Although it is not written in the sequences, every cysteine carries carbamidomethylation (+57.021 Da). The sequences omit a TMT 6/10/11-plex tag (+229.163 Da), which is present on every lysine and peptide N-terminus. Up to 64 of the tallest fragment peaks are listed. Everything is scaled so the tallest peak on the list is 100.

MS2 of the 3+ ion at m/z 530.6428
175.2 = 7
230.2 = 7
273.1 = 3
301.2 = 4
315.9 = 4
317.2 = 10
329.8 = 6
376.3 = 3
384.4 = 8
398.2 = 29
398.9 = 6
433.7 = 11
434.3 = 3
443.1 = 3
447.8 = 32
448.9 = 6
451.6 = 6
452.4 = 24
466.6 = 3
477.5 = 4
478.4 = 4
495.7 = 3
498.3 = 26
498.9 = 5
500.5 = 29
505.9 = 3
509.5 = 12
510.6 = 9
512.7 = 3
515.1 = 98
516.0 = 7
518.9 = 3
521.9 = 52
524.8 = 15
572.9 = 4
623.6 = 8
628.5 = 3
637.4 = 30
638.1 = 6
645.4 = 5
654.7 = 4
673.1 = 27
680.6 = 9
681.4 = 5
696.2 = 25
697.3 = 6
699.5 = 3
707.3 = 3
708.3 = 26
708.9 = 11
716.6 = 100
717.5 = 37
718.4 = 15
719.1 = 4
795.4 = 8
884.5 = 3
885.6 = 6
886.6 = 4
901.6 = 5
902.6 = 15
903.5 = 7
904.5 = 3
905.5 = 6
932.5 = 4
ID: AKHVYSEAAR, 99%
Elemental formula: C65[13C]8H118N18[15N]2O19
Calculated mass: 1588.9091 Da
Error: -1.6 ppm
Matched intensity: 27%
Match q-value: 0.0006
Measured neutral mass: 1588.907 Da
Ions assigned: y1 +R (175.2); y3 +AA (317.2); y6 +YSE (696.2); y8 +HV (932.5); y9^2 +K (645.4); b1 +A (301.2); b4^2 +KHV (447.8); b6^2 +YS (572.9); b7^2 +E (637.4); b8^2 +A (673.1); b9^2 +A (708.3); a1 (273.1); y7^2 or b3^2 (398.2); precursor-18^3 (524.8); y6 M+1 (697.3)

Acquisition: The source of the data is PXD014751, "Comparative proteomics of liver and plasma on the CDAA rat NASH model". The sample under study is from Rattus norvegicus. The sample: strain: Han Wistar (RjHan:WI); time: 12 weeks on diet; diet: CDAA and CSAA animals mixed in one TMT plex. Protease for the digest: trypsin. The mass spectrometer used was Orbitrap Fusion Lumos, with CID as the fragmentation method. Fragment m/z values are accurate only to about 0.5.